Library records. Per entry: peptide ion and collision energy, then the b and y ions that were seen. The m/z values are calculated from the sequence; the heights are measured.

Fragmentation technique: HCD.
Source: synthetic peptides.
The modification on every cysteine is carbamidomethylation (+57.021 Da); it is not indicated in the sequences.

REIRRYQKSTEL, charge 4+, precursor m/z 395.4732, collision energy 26
[483.264, 100] (b11^3+)
[132.102, 15] (y1)
[431.914, 8] (y10^3+)
[286.151, 7] (b2)
[440.249, 7] (b10^3+)

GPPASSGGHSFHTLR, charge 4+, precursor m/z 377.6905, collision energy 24
[451.893, 100] (y13^3+)
[593.292, 99] (y11^2+)
[628.810, 70] (y12^2+)
[155.081, 31] (b2)
[549.776, 27] (y10^2+)
[760.410, 22] (y6)
[506.260, 20] (y9^2+)
[526.310, 14] (y4)
[175.119, 13] (y1)
[389.251, 11] (y3)
[673.378, 9] (y5)
[449.238, 8] (y7^2+)
[263.658, 6] (y4^2+)
[288.203, 5] (y2)
[380.709, 5] (y6^2+)
[337.193, 2] (y5^2+)
[366.853, 2] (y10^3+)
[477.749, 2] (y8^2+)
[337.842, 1] (y9^3+)

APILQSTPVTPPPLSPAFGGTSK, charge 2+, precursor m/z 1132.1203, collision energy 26
[1255.668, 100] (y13)
[1552.837, 75] (y16)
[711.404, 26] (b7)
[1008.572, 25] (b10)
[523.324, 20] (b5)
[764.394, 19] (y8)
[1356.716, 18] (y14)
[1158.615, 11] (y12)
[1740.917, 10] (y18)
[907.525, 9] (b9)
[1653.885, 9] (y17)
[851.426, 8] (y9)
[395.265, 7] (b4)
[610.356, 7] (b6)
[991.533, 7] (y20^2+)
[282.181, 6] (b3)
[1061.563, 5] (y11)
[449.235, 4] (y5)
[1499.847, 4] (b15)
[596.304, 3] (y6)
[628.338, 3] (y13^2+)
[776.922, 3] (y16^2+)
[827.446, 3] (y17^2+)
[1455.784, 3] (y15)
[1868.975, 3] (y19)
[1412.815, 2] (b14)
[169.097, 1] (b2)